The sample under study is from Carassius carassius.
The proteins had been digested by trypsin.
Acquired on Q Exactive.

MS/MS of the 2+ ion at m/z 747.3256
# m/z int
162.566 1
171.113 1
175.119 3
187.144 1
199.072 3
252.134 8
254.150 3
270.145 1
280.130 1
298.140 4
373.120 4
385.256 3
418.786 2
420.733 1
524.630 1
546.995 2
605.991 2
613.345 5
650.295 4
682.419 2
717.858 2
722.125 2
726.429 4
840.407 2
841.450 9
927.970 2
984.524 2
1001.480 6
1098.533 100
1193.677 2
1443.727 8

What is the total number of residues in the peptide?
Peptide length = 12 residues.

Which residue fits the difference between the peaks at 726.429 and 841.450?
The step is 115.021; aspartate (D) has residue mass 115.027 and matches it.

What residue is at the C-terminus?
Arginine [R].

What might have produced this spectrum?
ES[+79.9663]VPC[+57.0215]DINNPLR
Confidence: 99%
Other possibilities: -

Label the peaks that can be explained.
175.119 [y1] | 385.256 [y3] | 613.345 [y5] | 726.429 [y6] | 841.450 [y7] | 1001.480 [y8] | 1098.533 [y9] | 199.072 [b2-H3PO4] | 298.140 [b3-H3PO4] | 373.120 [int. PC[+57.0215]D]

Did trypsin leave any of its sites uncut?
Count: 0.

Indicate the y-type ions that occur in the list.
y1, y3, y5, y6, y7, y8 and y9.

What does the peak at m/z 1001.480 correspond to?
At m/z 1001.480: y8, corresponding to the last 8 residues (CDINNPLR), charge 1+.

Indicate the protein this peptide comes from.
non-specific serine/threonine protein kinase (LOC113068102, A0A6P6MJ42, Carassius auratus), residues 491 to 502; the same sequence is also encoded elsewhere (other genes: 1).